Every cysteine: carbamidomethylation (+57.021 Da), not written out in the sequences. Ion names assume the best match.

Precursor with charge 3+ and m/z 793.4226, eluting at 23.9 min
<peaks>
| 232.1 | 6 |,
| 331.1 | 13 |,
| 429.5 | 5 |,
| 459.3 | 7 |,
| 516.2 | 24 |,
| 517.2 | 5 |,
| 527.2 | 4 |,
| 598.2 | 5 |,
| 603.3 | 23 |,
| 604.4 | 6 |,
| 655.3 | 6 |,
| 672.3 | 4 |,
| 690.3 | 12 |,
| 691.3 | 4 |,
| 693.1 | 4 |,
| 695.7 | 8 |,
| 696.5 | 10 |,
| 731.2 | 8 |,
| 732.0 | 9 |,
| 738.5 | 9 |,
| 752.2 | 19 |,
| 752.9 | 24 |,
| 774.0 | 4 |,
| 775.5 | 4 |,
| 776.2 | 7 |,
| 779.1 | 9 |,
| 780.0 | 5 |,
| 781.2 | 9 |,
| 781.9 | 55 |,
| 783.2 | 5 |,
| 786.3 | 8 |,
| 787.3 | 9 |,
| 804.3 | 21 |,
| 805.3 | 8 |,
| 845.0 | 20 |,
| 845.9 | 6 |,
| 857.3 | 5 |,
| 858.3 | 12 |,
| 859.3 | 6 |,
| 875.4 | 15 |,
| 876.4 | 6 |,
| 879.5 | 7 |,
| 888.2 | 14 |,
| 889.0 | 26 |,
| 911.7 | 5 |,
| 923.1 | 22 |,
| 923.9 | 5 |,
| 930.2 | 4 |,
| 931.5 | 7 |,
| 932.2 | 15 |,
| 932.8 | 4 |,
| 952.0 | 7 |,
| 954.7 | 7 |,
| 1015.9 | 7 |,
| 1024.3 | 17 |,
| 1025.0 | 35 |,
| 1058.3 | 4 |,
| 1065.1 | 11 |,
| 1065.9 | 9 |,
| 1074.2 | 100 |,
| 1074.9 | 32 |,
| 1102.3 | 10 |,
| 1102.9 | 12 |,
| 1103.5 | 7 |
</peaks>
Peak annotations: 232.1 [y2], 331.1 [y3], 459.3 [y4], 516.2 [y5], 603.3 [y6], 690.3 [y7], 804.3 [y8], 875.4 [y9], 695.7 [b13++], 752.2 [b14++], 845.0 [b16++], 888.2 [b17++], 932.2 [b18++], 1025.0 [b20++], 1074.2 [b21++], 1102.9 [b22++], 672.3 [y7-H2O], 786.3 [y8-H2O], 857.3 [y9-H2O], 858.3 [y9-NH3], 779.1 [b15-H2O++], 923.1 [b18-H2O++], 1065.1 [b21-H2O++], 517.2 [y5 isotope], 604.4 [y6 isotope], 691.3 [y7 isotope], 805.3 [y8 isotope], 859.3 [y9-NH3 isotope], 876.4 [y9 isotope]
Top candidate: LLLLSASNMFKDGLANSSGQVGR (90%)
Mods: none
Formula: C102H172N30O33S
Calculated mass: 2377.2424 Da
Precursor error: +1.5 ppm
Intensity explained: 56%
Protein: 2-methyl-1,2-propanediol dehydrogenase (mpdB, A0A2P4RMC6)
Protein positions: 276-298
Precursor neutral mass: 2377.246 Da
Residues whose order the peaks leave open: L1-G13

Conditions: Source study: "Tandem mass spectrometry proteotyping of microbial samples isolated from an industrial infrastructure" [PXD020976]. Protease: trypsin. Spectra were acquired on LTQ Orbitrap. Fragment m/z values are accurate only to about 0.5.